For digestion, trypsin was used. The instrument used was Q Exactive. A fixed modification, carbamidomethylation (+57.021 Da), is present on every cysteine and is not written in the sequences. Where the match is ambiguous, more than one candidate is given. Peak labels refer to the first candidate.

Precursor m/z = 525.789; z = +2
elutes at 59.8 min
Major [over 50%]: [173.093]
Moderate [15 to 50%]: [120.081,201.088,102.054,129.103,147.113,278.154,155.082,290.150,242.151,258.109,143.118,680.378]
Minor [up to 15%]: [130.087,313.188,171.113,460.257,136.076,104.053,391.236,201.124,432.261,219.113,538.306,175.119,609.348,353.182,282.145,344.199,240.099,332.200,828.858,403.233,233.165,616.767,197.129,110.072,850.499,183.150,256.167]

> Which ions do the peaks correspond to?
y1 = 147.113, y2 = 278.154, y3 = 391.236, y4 = 538.306, y5 = 609.348, y6 = 680.378, b2 = 201.088, b3 = 258.109, y1-H2O = 129.103, y1-NH3 = 130.087, b3-H2O = 240.099, b4-H2O = 353.182, a2 = 173.093, int GL-CO = 143.118, int GL = 171.113, int AF = 219.113, int GLA = 242.151, int LAA = 256.167, int AAF = 290.150, int GLAA = 313.188, int AFI = 332.200, int LAAF = 403.233, imm(E) = 102.054, imm(M) = 104.053, imm(F) = 120.081

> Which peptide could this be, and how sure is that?
AEGLAAFIMK
Conf.: almost certain, 99%

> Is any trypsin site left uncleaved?
No missed cleavages.

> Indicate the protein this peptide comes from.
DNA 3'-5' helicase (FUT82_11585, A0A0B7H1B7, Treponema phagedenis), residues 519 to 528.